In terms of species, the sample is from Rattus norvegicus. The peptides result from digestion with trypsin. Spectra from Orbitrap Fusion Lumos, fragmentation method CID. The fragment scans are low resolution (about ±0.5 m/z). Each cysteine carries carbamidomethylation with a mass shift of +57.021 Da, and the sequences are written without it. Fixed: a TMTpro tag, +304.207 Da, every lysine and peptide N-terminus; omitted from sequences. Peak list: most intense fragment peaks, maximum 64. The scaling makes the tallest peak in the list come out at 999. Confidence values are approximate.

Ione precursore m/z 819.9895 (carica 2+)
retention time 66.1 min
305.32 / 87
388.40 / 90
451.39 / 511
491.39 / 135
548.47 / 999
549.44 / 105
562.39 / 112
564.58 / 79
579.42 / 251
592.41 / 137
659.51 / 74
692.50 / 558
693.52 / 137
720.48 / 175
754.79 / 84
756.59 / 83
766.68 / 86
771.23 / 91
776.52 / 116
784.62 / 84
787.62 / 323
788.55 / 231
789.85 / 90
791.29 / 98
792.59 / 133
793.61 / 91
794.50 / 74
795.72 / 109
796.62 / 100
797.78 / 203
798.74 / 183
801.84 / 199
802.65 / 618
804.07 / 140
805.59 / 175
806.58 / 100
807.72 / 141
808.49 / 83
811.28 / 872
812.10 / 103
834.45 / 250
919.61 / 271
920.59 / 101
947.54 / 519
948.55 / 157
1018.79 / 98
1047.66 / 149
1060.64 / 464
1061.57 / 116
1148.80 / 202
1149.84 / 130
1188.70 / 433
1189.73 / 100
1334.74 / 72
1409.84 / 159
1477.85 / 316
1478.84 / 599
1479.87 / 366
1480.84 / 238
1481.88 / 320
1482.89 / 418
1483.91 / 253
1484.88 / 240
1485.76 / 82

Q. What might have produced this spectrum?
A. GETQNILQK
Confidence: secure

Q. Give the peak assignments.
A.
ion	m/z
y1	451.39
b2	491.39
y2-17	562.39
y2	579.42
b3	592.41
y3	692.50
y3 isotope	693.52
b4	720.48
y4	805.59
y4 isotope	806.58
p-18(2+)	811.28
b5	834.45
y5	919.61
y5 isotope	920.59
b6	947.54
b6 isotope	948.55
y6	1047.66
b7	1060.64
b7 isotope	1061.57
y7	1148.80
y7 isotope	1149.84
b8	1188.70
b8 isotope	1189.73